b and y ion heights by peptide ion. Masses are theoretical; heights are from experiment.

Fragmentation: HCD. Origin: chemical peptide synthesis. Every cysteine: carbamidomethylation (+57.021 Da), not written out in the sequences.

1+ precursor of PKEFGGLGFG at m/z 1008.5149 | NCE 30
mass 223.108; i 7; id y2
mass 226.155; i 55; id b2
mass 280.129; i 6; id y3
mass 355.198; i 38; id b3
mass 393.213; i 4; id y4
mass 450.235; i 2; id y5
mass 502.266; i 27; id b4
mass 507.256; i 5; id y6
mass 559.287; i 25; id b5
mass 616.309; i 28; id b6
mass 654.325; i 13; id y7
mass 729.393; i 100; id b7
mass 783.367; i 4; id y8
mass 786.414; i 42; id b8
mass 911.462; i 19; id y9
mass 933.483; i 51; id b9

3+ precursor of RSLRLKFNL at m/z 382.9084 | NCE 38
mass 132.102; i 25; id y1
mass 244.140; i 14; id b2
mass 246.145; i 1; id y2
mass 257.166; i 100; id b4^2
mass 313.708; i 35; id b5^2
mass 357.224; i 24; id b3
mass 377.756; i 61; id b6^2
mass 395.750; i 2; id y6^2
mass 451.290; i 18; id b7^2
mass 452.292; i 3; id y7^2
mass 508.312; i 20; id b8^2
mass 513.326; i 5; id b4
mass 626.410; i 20; id b5
mass 754.505; i 1; id b6

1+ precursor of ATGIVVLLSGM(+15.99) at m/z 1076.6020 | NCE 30
mass 166.053; i 18; id y1
mass 223.075; i 19; id y2
mass 310.107; i 64; id y3
mass 343.198; i 51; id b4
mass 423.191; i 43; id y4
mass 442.266; i 91; id b5
mass 536.275; i 50; id y5
mass 541.334; i 100; id b6
mass 635.343; i 15; id y6
mass 654.419; i 66; id b7
mass 767.503; i 24; id b8

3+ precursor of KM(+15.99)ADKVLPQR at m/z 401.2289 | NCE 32
mass 175.119; i 18; id y1
mass 200.619; i 14; id y3^2
mass 257.161; i 1; id y4^2
mass 276.138; i 2; id b2
mass 303.178; i 7; id y2
mass 345.186; i 2; id b6^2
mass 400.230; i 100; id y3
mass 401.728; i 2; id b7^2
mass 462.202; i 7; id b4
mass 463.775; i 1; id y8^2
mass 513.314; i 38; id y4
mass 537.292; i 1; id y9^2
mass 590.297; i 9; id b5
mass 612.383; i 10; id y5
mass 689.365; i 3; id b6
mass 740.478; i 2; id y6
mass 855.505; i 2; id y7